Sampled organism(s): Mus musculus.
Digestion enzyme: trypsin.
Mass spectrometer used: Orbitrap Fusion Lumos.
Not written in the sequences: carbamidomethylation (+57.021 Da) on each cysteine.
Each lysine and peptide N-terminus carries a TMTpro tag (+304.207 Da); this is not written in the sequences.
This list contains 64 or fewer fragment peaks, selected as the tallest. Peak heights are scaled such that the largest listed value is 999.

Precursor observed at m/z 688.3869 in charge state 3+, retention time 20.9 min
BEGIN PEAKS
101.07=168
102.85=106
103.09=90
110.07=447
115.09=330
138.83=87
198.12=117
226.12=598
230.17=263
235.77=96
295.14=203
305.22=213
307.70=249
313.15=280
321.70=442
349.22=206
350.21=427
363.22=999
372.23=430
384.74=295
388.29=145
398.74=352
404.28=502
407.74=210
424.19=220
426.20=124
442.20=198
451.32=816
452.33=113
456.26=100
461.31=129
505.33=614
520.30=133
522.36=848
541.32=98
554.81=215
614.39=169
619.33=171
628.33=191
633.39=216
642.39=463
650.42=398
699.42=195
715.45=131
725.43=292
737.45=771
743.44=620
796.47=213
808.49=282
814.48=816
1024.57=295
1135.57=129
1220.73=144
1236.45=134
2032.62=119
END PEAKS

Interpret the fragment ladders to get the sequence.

Converting the precursor at m/z 688.3869 (3+) to neutral mass gives 2062.139 Da.

The y ions, taken from the C-terminus, build up from water plus a proton (19.018):
y1 451.32: +432.30 = K(+304.21)
y2 522.36: +71.04 = A
y3 650.42: +128.06 = Q
y4 737.45: +87.03 = S
y5 808.49: +71.04 = A
y7 1024.57: +216.08 = a gap consistent with D + T, or E + S
Intact peptide (MH+) less the final y ion: 1038.58 = a gap of unknown composition

The b series is read from the N-terminus and starts from a proton (1.007):
b1 404.28: +403.27 = V with the terminal +304.21
b2 505.33: +101.05 = T
b3 642.39: +137.06 = H
b4 743.44: +101.05 = T
b5 814.48: +71.04 = A

Joining the ladders at b 814.48 and y 1024.57: 225.10 = a gap consistent with P + Q

Sequence with mass gaps: VTHTA(225.10 Da)(216.08 Da)ASQAK.

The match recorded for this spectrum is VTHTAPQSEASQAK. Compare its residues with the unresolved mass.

Gap 225.10 -> PQ (225.111)
Gap 216.08 -> SE (216.075)
Whole peptide: calculated 2062.130 Da, measured 2062.139.

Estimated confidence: 0.99
Peaks accounted for:
| m/z | ion |
|---|---|
| 363.22 | b4-H2O++ |
| 522.36 | y2 |
| 451.32 | y1 |
| 814.48 | b5 |
| 737.45 | y4 |
| 743.44 | b4 |
| 505.33 | b2 |
| 226.12 | internal PQ |
| 404.28 | b1 |
| 642.39 | b3 |
| 110.07 | immonium H |
| 321.70 | b3++ |
| 372.23 | b4++ |
| 650.42 | y3 |
| 398.74 | b5-H2O++ |
| 1024.57 | y7 |
| 725.43 | b4-H2O |
| 808.49 | y5 |
| 313.15 | internal PQS |
| 633.39 | y3-NH3 |
| 554.81 | b8-H2O++ |
| 796.47 | b5-H2O |
| 305.22 | tag ion |
| 407.74 | b5++ |
| 295.14 | internal PQS-H2O |
| 442.20 | internal PQSE |
| 628.33 | b9++ |
| 619.33 | b9-H2O++ |
| 101.07 | immonium Q |
| 520.30 | b7++ |
| 715.45 | a4 |
| 198.12 | internal PQ-CO |
| 456.26 | b6++ |